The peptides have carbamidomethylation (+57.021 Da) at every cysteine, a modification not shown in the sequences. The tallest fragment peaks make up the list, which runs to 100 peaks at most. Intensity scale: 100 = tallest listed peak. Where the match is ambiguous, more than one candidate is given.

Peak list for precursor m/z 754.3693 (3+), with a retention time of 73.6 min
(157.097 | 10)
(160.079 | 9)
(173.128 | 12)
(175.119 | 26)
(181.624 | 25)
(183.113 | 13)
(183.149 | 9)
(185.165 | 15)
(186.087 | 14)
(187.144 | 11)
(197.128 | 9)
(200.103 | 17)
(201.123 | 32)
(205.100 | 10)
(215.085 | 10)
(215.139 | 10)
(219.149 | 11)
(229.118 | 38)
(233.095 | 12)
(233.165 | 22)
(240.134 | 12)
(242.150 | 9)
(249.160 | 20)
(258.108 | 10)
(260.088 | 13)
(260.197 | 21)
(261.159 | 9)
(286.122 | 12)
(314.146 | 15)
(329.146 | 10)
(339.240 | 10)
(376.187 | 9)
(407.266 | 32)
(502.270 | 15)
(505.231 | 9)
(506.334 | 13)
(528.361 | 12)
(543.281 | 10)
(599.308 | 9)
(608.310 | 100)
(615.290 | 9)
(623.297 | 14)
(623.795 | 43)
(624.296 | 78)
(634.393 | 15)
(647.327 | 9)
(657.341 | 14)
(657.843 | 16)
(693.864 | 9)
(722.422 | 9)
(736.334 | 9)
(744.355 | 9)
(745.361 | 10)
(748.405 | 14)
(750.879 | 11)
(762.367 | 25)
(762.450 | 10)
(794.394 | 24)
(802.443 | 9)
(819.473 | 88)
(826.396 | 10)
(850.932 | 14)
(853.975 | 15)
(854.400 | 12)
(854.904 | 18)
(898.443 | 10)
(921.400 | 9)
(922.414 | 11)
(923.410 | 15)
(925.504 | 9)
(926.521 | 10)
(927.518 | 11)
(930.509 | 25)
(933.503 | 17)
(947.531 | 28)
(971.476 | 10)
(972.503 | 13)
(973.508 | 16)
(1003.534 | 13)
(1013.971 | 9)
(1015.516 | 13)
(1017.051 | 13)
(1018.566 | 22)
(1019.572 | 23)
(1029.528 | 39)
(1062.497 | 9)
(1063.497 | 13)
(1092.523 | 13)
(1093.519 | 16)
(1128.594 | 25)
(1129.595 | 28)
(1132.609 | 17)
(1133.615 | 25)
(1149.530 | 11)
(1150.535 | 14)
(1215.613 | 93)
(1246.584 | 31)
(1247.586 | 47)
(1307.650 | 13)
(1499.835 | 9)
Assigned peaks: 175.12 (y1), 722.42 (y6), 1003.53 (y9), 502.27 (y9++), 1215.61 (y11), 608.31 (y11++), 750.88 (y14++), 794.39 (y15++), 850.93 (y16++), 233.10 (b2), 599.31 (y11-H2O++), 215.09 (b2-H2O), 286.12 (b3-H2O), 205.10 (a2)
Likeliest peptide: MTAQELSN[Deamidated]GIPDSGHLYASLR
Est. probability: 80%
Next best: another sequence or form 20%

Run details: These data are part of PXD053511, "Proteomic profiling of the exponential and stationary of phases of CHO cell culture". Sampled organism(s): Cricetulus griseus. Experimental condition: strain: CHO-K1GS (non-antibody producing); material: cell pellet; medium: CD FortiCHO with 4 mM L-glutamine; treatment: cycloheximide before harvest; dose: 100 µg/ml for 5 min; time: 96 h (exponential phase). Proteolysis: trypsin. The instrument in this experiment was Orbitrap Eclipse; ions were fragmented by HCD.